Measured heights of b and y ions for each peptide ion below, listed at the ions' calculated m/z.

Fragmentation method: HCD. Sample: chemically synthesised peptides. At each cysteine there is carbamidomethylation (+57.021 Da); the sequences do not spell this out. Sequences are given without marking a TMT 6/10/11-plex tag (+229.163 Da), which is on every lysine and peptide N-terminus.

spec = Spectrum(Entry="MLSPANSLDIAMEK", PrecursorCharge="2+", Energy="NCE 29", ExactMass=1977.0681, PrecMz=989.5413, Mz=[361.21, 376.28, 474.29, 505.32, 561.33, 636.36, 707.40, 709.38, 729.42, 820.48, 843.46, 930.49, 935.51, 1043.58, 1048.59, 1158.60, 1249.67, 1271.69, 1320.70, 1342.72, 1417.76, 1473.76, 1504.79, 1602.81, 1617.87], I=[430, 360, 539, 180, 999, 180, 300, 80, 80, 500, 120, 110, 170, 80, 80, 390, 100, 150, 40, 100, 619, 50, 300, 80, 140], label=["b1", "y1", "b2", "y2", "b3", "y3", "y4", "y11++", "b5", "y5", "b6", "b7", "y6", "b8", "y7", "b9", "y9", "b10", "y10", "b11", "y11", "b12", "y12", "b13", "y13"])

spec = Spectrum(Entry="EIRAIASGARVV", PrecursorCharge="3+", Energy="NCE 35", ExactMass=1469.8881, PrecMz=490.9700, Mz=[118.09, 217.15, 314.70, 359.21, 472.30, 501.31, 514.31, 549.83, 556.85, 588.35, 659.38, 772.47, 843.50], I=[125, 125, 500, 375, 125, 375, 375, 375, 874, 500, 999, 125, 250], label=["y1", "y2", "b3++", "b1", "b2", "y5", "b8++", "b9++", "y11++", "y6", "y7", "y8", "y9"])

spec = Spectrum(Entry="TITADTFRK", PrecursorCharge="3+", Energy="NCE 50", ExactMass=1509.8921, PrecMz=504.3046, Mz=[266.69, 331.22, 340.23, 376.28, 390.75, 444.30, 532.38, 534.31, 545.35, 590.85, 616.39, 731.41, 780.49, 832.46, 895.52, 966.56, 1067.60], I=[20, 989, 20, 999, 150, 599, 20, 40, 480, 20, 180, 509, 60, 50, 20, 20, 40], label=["y2++", "b1", "y3++", "y1", "y4++", "b2", "y2", "y7++", "b3", "y8++", "b4", "b5", "y4", "b6", "y5", "y6", "y7"])

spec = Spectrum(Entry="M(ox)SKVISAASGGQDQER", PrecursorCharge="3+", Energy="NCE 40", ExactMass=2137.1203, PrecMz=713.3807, Mz=[175.12, 304.16, 377.21, 411.25, 432.22, 460.79, 517.33, 547.25, 560.84, 596.36, 631.88, 732.33, 789.35, 837.95, 853.96, 876.38, 881.47, 947.42, 1018.45, 1105.49, 1218.57, 1317.64, 1761.93], I=[769, 50, 30, 50, 999, 110, 70, 70, 80, 50, 60, 60, 220, 300, 30, 320, 280, 320, 290, 609, 370, 170, 60], label=["y1", "y2", "b1", "b3++", "y3", "b4++", "b5++", "y4", "b6++", "b7++", "b8++", "y6", "y7", "y14++", "b13++", "y8", "y15++", "y9", "y10", "y11", "y12", "y13", "y15"])

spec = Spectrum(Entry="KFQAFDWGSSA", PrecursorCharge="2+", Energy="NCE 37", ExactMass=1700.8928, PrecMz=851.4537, Mz=[177.09, 264.12, 540.83, 587.43, 598.35, 691.39, 719.90, 734.50, 763.41, 862.56, 933.59, 1080.66, 1195.69], I=[90, 20, 100, 120, 999, 50, 100, 40, 20, 60, 40, 20, 100], label=["y2", "y3", "b5++", "b1", "b6++", "b7++", "b8++", "b2", "b9++", "b3", "b4", "b5", "b6"])